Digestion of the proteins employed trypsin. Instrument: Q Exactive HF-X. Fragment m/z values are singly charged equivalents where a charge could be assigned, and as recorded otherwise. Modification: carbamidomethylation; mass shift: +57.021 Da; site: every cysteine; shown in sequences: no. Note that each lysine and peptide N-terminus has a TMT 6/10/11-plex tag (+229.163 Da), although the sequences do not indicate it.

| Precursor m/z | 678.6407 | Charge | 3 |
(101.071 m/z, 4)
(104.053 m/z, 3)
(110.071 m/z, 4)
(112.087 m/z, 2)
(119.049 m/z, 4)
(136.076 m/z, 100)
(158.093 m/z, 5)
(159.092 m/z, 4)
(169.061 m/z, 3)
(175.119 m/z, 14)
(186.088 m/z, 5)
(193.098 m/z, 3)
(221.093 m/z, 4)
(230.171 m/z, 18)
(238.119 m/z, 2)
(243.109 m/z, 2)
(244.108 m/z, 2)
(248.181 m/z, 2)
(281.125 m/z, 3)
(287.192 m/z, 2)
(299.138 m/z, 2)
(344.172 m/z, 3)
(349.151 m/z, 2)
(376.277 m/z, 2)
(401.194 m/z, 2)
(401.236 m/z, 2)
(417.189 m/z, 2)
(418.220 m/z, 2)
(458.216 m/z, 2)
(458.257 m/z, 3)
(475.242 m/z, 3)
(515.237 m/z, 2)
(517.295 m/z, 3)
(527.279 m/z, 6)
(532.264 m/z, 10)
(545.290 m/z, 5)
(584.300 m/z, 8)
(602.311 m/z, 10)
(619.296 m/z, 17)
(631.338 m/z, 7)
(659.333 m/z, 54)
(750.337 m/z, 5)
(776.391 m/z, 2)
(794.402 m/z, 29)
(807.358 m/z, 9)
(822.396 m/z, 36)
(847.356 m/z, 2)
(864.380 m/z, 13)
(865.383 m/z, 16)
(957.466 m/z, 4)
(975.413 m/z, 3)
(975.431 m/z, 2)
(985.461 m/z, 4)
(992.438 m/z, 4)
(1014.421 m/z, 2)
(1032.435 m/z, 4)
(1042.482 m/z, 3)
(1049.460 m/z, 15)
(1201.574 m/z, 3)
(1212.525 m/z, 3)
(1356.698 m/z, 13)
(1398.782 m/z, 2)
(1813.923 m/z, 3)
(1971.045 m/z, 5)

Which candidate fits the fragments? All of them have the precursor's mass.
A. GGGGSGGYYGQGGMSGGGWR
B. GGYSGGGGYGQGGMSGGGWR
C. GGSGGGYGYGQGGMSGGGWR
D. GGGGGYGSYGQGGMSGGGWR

A
Count the b and y ions that match: 20 for A, 15 for B, 17 for C and 17 for D.

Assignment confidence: secure
Peaks accounted for:
175.119,y1 +R
418.220,y3 +GW
475.242,y4 +G
532.264,y5 +G
619.296,y6 +S
750.337,y7 +M
807.358,y8 +G
864.380,y9 +G
992.438,y10 +Q
1049.460,y11 +G
1212.525,y12 +Y
287.192,b1 +G
401.236,b3 +GG
458.257,b4 +G
545.290,b5 +S
602.311,b6 +G
659.333,b7 +G
822.396,b8 +Y
985.461,b9 +Y
1042.482,b10 +G
158.093,y1-NH3
344.172,y2-NH3
401.194,y3-NH3
458.216,y4-NH3
515.237,y5-NH3
847.356,y9-NH3
975.413,y10-NH3
1032.435,y11-NH3
527.279,b5-H2O
584.300,b6-H2O
517.295,a5
631.338,a7
794.402,a8
957.466,a9
186.088,internal GQ
193.098,internal GY-CO
221.093,internal GY
243.109,internal GQG
244.108,internal GW
349.151,internal YGQ
101.071,imm. Q
104.053,imm. M
112.087,imm. R-NH3
136.076,imm. Y
159.092,imm. W
230.171,whole tag